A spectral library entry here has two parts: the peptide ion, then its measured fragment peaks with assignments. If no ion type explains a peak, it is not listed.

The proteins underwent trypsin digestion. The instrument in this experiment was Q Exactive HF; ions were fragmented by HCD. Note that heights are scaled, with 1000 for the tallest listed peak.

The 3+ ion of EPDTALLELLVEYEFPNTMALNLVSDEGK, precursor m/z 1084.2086
229.118=52 [internal-VE]
293.112=130 [internal-EY]
295.139=54 [internal-PNT-H2O]
313.151=86 [internal-PNT]
315.164=51 [y3-H2O]
333.175=74 [y3]
404.143=59 [internal-EYE-H2O]
422.155=65 [internal-EYE]
425.164=50 [b4-H2O]
448.204=74 [y4]
496.204=147 [b5-H2O]
515.227=60 [internal-PNTMA]
521.224=49 [internal-VEYE]
535.234=373 [y5]
609.287=166 [b6-H2O]
627.298=89 [b6]
634.302=219 [y6]
722.369=102 [b7-H2O]
735.866=78 [y14-H2O 2+]
736.358=98 [y14-NH3 2+]
740.379=161 [b7]
744.870=342 [y14 2+]
747.386=128 [y7]
818.408=173 [y15 2+]
851.411=103 [b8-H2O]
861.428=255 [y8]
869.426=147 [b8]
954.507=75 [a9]
964.498=163 [b9-H2O]
974.510=232 [y9]
982.509=296 [b9]
1045.548=310 [y10]
1077.570=117 [b10-H2O]
1095.591=357 [b10]
1176.599=190 [y11]
1194.656=244 [b11]
1277.627=145 [y12]
1323.703=192 [b12]
1391.671=96 [y13]
1470.732=118 [y14-H2O]
1471.700=143 [y14-NH3]
1486.765=48 [b13]
1488.733=1000 [y14]
1615.794=67 [b14]
1635.806=227 [y15]
1764.836=81 [y16]
1927.909=49 [y17]
Certainty: 0.99

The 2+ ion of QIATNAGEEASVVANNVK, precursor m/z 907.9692
129.102=196 [y1-H2O]
147.113=220 [y1]
214.155=685 [a2]
216.096=162 [internal-TN]
225.123=120 [b2-NH3]
242.149=352 [b2]
296.161=157 [b3-NH3]
313.183=289 [b3]
474.262=266 [y4]
545.304=648 [y5]
582.289=606 [b6-NH3]
644.366=452 [y6]
743.436=200 [y7]
830.458=406 [y8]
898.959=782 [prec-H2O 2+]
899.459=1000 [prec-NH3 2+]
901.499=433 [y9]
1030.537=448 [y10]
1159.587=266 [y11]
1216.615=882 [y12]
1287.643=461 [y13]
1384.658=140 [y14-NH3]
1401.691=342 [y14]
1502.748=367 [y15]
1573.765=493 [y16]
Certainty: 0.99

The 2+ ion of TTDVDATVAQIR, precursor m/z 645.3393
173.128=34 [internal-TV-CO]
175.105=218 [a2]
175.121=52 [y1]
185.091=120 [b2-H2O]
187.107=113 [internal-DV-CO]
199.070=38 [internal-TD-H2O]
201.122=45 [internal-TV]
203.102=246 [b2]
215.102=67 [internal-DV]
217.082=53 [internal-TD]
300.118=243 [b3-H2O]
318.128=423 [b3]
330.128=52 [internal-DVD]
389.201=78 [a4]
399.185=43 [b4-H2O]
416.259=102 [y3]
417.200=64 [b4]
487.298=259 [y4]
532.223=42 [b5]
586.370=183 [y5]
636.825=39 [prec-NH3 2+]
687.414=364 [y6]
758.453=381 [y7]
855.460=62 [y8-H2O]
873.477=1000 [y8]
972.547=267 [y9]
1087.576=449 [y10]
Certainty: 0.99

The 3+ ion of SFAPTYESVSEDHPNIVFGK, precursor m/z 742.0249
110.071=39 [imm(H)]
120.081=111 [imm(F)]
129.102=103 [y1-H2O]
130.086=53 [y1-NH3]
136.075=1000 [imm(Y)]
147.112=70 [y1]
204.134=85 [y2]
207.112=414 [a2]
235.107=307 [b2]
270.144=55 [internal-APT]
306.145=51 [b3]
316.149=939 [internal-ESV]
351.201=113 [y3]
613.296=113 [y11-NH3 2+]
621.811=50 [y11 2+]
640.308=186 [y17 3+]
714.853=74 [y13 2+]
774.456=112 [y7]
779.380=92 [y14 2+]
860.910=142 [y15 2+]
911.426=109 [y16 2+]
951.448=41 [y17-NH3 2+]
959.964=134 [y17 2+]
960.461=177 [y17 2+ isotope]
995.477=54 [y18 2+]
1242.610=102 [y11]
1428.692=42 [y13]
Certainty: 0.99